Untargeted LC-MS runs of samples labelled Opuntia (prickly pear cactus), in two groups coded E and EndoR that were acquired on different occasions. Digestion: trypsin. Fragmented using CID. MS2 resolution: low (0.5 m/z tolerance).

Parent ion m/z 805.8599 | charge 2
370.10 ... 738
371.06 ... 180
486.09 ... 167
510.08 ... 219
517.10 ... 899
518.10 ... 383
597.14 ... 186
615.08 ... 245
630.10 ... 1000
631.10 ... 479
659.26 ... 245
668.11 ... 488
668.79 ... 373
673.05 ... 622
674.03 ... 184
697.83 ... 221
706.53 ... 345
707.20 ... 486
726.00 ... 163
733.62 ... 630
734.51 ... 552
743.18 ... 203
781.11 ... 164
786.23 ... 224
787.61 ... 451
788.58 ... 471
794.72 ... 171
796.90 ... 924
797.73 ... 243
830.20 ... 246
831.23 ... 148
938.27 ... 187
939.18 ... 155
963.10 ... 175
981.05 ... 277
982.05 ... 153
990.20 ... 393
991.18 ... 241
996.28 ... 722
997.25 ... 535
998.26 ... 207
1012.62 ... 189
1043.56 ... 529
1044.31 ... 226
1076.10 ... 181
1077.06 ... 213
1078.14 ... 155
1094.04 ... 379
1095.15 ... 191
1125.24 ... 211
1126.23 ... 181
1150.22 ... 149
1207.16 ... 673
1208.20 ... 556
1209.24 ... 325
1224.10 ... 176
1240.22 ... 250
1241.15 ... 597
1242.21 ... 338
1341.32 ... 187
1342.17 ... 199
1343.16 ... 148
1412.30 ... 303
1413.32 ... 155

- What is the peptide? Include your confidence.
  GSMQGC[Carbamidomethyl]C[Carbamidomethyl]SILFTLH (secure)

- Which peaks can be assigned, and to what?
  370.10 y3 | 371.06 y3 M+1 | 517.10 y4 | 518.10 y4 M+1 | 630.10 y5 | 631.10 y5 M+1 | 668.11 y11²⁺ | 733.62 y12²⁺ | 743.18 y6 | 781.11 b7 | 796.90 parent-H2O²⁺ | 830.20 y7 | 831.23 y7 M+1 | 963.10 b9-H2O | 981.05 b9 | 982.05 b9 M+1 | 990.20 y8 | 991.18 y8 M+1 | 1076.10 b10-H2O | 1077.06 b10-NH3 | 1078.14 b10-NH3 M+1 | 1094.04 b10 | 1095.15 b10 M+1 | 1150.22 y9 | 1207.16 y10 | 1208.20 y10 M+1 | 1224.10 b11-NH3 | 1241.15 b11 | 1242.21 b11 M+1 | 1342.17 b12 | 1343.16 b12 M+1

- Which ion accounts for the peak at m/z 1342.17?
  m/z: 1342.17 | Ion: b12 | Description: the first 12 residues (GSMQGCCSILFT), charge 1+

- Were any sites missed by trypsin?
  Missed cleavages: none.

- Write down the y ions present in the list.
  y3, y4, y5, y6, y7, y8, y9, y10, y11 and y12.

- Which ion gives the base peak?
  That peak, m/z 630.10, is y5: the last 5 residues (LFTLH), charge 1+.